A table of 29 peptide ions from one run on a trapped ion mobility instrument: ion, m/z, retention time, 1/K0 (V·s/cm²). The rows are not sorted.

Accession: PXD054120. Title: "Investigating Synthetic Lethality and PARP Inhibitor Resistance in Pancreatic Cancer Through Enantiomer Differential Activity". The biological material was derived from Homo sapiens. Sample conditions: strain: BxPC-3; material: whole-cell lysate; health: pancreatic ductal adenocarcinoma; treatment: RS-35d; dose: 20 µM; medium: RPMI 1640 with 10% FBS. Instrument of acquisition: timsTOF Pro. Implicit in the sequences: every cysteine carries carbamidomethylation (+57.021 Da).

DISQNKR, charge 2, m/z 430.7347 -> 1/K0 0.785, RT 6.6 min
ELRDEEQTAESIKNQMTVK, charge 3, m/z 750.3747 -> 1/K0 0.961, RT 29.5 min
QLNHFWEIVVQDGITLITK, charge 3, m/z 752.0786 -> 1/K0 0.979, RT 58.9 min
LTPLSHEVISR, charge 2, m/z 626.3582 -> 1/K0 0.965, RT 23.6 min
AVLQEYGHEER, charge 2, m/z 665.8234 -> 1/K0 0.985, RT 17.4 min
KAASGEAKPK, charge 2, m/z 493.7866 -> 1/K0 0.834, RT 3.5 min
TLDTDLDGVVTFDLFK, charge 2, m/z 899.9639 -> 1/K0 1.128, RT 57.1 min
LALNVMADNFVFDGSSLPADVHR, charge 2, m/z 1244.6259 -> 1/K0 1.360, RT 50.1 min
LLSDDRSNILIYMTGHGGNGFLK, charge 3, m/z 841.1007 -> 1/K0 1.094, RT 44.1 min
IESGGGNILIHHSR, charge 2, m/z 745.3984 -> 1/K0 1.037, RT 17.2 min
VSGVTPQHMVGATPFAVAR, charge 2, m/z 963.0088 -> 1/K0 1.146, RT 33.5 min
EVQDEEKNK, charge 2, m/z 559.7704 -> 1/K0 0.873, RT 7.1 min
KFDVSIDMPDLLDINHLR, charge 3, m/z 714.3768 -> 1/K0 0.985, RT 49.9 min
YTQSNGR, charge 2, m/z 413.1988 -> 1/K0 0.770, RT 6.3 min
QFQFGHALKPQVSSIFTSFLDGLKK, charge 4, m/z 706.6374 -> 1/K0 0.993, RT 50.6 min
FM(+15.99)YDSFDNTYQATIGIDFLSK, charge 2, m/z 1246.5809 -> 1/K0 1.299, RT 58.7 min
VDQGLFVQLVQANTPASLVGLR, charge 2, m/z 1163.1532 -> 1/K0 1.322, RT 57.6 min
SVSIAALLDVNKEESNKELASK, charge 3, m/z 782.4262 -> 1/K0 1.032, RT 37.4 min
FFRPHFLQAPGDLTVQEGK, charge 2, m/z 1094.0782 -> 1/K0 1.227, RT 35.9 min
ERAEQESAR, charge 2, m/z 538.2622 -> 1/K0 0.846, RT 5.9 min
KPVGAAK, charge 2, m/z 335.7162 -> 1/K0 0.692, RT 3.8 min
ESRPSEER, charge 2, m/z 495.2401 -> 1/K0 0.823, RT 6.9 min
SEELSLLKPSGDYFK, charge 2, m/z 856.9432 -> 1/K0 1.126, RT 37.7 min
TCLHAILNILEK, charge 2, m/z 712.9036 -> 1/K0 1.033, RT 41.3 min
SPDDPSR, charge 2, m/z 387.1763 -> 1/K0 0.739, RT 10.0 min
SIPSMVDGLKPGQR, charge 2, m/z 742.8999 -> 1/K0 1.046, RT 29.3 min
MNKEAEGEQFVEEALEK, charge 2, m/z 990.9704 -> 1/K0 1.163, RT 35.8 min
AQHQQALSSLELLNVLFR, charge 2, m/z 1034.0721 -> 1/K0 1.199, RT 54.9 min
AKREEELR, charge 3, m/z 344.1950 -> 1/K0 0.694, RT 6.9 min